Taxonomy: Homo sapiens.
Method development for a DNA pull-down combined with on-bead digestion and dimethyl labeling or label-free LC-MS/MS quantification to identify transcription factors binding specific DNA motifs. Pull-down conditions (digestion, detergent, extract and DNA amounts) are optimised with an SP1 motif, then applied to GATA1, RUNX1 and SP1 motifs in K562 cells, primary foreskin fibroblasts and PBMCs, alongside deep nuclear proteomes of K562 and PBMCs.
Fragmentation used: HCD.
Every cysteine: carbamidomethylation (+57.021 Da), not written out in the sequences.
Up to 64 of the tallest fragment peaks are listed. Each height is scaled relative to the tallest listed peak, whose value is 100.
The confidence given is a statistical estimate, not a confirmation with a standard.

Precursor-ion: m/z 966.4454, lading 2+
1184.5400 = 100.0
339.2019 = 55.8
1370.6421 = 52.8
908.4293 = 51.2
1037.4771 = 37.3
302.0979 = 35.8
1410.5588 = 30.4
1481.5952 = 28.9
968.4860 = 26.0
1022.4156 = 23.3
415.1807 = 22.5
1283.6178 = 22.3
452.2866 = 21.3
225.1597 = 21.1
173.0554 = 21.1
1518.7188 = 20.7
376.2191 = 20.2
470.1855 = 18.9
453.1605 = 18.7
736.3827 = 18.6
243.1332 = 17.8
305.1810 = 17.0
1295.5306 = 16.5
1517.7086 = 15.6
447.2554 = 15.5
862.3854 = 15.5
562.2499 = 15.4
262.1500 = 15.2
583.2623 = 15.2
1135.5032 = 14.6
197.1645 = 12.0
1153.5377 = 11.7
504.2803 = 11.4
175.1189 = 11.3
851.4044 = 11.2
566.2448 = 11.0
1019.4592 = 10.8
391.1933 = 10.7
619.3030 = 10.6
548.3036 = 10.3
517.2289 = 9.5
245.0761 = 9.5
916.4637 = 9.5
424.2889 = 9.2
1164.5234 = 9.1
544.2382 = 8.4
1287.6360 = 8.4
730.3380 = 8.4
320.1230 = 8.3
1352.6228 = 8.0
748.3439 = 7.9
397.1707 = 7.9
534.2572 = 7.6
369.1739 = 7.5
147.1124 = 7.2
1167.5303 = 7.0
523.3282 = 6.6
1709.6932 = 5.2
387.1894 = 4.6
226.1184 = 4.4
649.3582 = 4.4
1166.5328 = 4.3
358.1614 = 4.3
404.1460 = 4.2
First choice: GDELFSVFEGDSTTAAGTK
Confidence: 99%
Competing matches: none found
Molecular formula: C83H126N20O33
Monoisotopic mass: 1930.8796 Da
Intensity explained: 55%
Protein match: Exosome RNA helicase MTR4 (MTREX, P42285)
Residues: 6-24
Annotated peaks: 1184.5400 = y12, 1370.6421 = y14, 908.4293 = y10, 1037.4771 = y11, 302.0979 = b3, 415.1807 = b4, 1283.6178 = y13, 173.0554 = b2, 1518.7188 = y15 13C, 376.2191 = y4, 736.3827 = y8, 243.1332 = internal EL, 305.1810 = y3, 1517.7086 = y15, 447.2554 = y5, 562.2499 = b5, 851.4044 = y9, 1019.4592 = y11-H2O, 548.3036 = y6, 245.0761 = internal DE, 544.2382 = b5-H2O, 730.3380 = b7-H2O, 1352.6228 = y14-H2O, 748.3439 = b7, 397.1707 = b4-H2O, 534.2572 = a5, 147.1124 = y1, 387.1894 = a4, 1166.5328 = y12-H2O, 358.1614 = internal DEL